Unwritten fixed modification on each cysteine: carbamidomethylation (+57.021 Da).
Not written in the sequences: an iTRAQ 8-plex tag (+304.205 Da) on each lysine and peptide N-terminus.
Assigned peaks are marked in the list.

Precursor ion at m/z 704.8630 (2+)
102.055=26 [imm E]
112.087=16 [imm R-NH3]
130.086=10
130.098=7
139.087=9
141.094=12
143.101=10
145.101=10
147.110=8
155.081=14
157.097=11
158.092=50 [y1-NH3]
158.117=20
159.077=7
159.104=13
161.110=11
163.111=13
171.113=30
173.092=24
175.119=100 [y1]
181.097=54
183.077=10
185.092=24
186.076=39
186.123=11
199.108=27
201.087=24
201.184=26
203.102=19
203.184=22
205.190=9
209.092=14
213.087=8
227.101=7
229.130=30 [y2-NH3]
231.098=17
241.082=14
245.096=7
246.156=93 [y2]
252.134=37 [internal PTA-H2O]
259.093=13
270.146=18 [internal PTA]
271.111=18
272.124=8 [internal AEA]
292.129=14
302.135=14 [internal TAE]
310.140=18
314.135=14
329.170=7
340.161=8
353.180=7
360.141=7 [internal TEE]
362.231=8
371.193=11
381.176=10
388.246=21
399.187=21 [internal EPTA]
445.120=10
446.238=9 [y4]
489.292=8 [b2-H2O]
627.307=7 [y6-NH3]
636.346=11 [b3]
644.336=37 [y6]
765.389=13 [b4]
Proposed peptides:
#1 TTEEPTAEAR (confidence 99%)
PTMs: only the fixed ones; Molecular formula: C51[13C]7H97N16[15N]O23; Calculated mass: 1407.7148 Da; Matched intensity: 42%; Bond coverage: 5 of 9; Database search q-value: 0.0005; Order taken from the database: T1-E3, P5-T6, A7-E8

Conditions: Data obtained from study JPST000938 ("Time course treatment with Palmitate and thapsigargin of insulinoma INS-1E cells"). This sample is of Rattus rattus origin. Experimental condition: material: INS-1E insulinoma cells; strain: INS-1E. The proteins underwent trypsin digestion. Instrument and fragmentation method: LTQ Orbitrap Velos, HCD.